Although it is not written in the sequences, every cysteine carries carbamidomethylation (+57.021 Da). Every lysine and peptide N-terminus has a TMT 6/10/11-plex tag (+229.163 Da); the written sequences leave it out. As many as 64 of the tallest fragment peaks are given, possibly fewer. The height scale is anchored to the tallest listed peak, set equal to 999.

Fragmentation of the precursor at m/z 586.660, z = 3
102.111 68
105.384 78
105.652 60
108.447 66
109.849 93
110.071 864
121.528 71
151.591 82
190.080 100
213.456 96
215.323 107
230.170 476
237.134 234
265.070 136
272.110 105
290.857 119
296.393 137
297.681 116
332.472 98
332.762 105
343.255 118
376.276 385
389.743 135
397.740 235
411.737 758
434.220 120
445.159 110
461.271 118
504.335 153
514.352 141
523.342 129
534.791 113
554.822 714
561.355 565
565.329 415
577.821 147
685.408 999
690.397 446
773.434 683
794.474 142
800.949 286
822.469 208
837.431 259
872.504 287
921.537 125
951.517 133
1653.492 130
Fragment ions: y1 = 376.276, y2 = 504.335, y3 = 561.355, y4 = 690.397, y5 = 837.431, b1 = 343.255, b4 = 685.408, b5 = 822.469, b5++ = 411.737, b6 = 921.537, b6++ = 461.271, b7++ = 534.791, y5-CH4SO = 773.434, y6-CH4SO = 872.504, a5 = 794.474, p-CH4SO+++ = 565.329, int. VH = 237.134, imm. H = 110.071, tag ion = 230.170
ID: LQDVHVM[Oxidation]EGQK (prob. 0.99)
Monoisotopic mass: 1756.9548 Da | Intensity explained: 65% | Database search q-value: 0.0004 | Observed mass: 1756.958 Da

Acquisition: The sample analysed here came from Felis catus. The proteins underwent trypsin digestion. The mass spectrometer used for acquisition was Orbitrap Fusion Lumos.